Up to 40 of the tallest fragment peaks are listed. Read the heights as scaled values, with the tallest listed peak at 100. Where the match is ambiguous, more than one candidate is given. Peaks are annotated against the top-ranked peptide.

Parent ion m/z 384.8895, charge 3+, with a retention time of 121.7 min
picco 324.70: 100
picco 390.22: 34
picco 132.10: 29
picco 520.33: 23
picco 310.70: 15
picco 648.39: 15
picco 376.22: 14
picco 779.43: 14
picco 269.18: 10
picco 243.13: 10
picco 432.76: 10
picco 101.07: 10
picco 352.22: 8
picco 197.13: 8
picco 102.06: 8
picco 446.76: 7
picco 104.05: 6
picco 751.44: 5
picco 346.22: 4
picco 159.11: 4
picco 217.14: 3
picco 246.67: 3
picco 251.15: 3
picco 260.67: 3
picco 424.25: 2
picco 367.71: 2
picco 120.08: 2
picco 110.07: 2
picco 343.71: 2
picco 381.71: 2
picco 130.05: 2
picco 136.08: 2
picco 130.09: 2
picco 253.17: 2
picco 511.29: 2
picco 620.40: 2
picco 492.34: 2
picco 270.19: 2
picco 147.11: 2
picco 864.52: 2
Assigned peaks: 101.07 = immonium Q | 102.06 = immonium E | 104.05 = immonium M | 110.07 = immonium H | 132.10 = y1+ | 243.13 = y2-H2O+ | 251.15 = LH internal | 253.17 = b2-NH3+ | 260.67 = b4++ | 270.19 = b2+ | 324.70 = b5++ | 381.71 = b6-NH3++ | 390.22 = b6++ | 446.76 = b7++ | 492.34 = a4+ | 511.29 = b8++ | 520.33 = b4+ | 620.40 = a5+ | 648.39 = b5+ | 751.44 = a6+ | 779.43 = b6+
Rank 1: LRLHQMIEL
Estimated probability: 99%
Other contenders: none close
Calculated monoisotopic mass: 1151.6485 Da | Cleavages seen: 6 of 8 | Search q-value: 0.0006 | Source protein: Heat shock 70 kDa protein 12A (HSPA12A, O43301) | Protein positions: 249-257 | Measured neutral mass: 1151.647 Da

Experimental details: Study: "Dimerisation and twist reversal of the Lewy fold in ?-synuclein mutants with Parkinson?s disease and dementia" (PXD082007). Sample origin: Homo sapiens. Conditions of this sample: material: brain; extract: sarkosyl-insoluble fraction; method: label-free LC-MS/MS, Q Exactive Plus. Digestion: trypsin. The spectra were recorded with HCD fragmentation.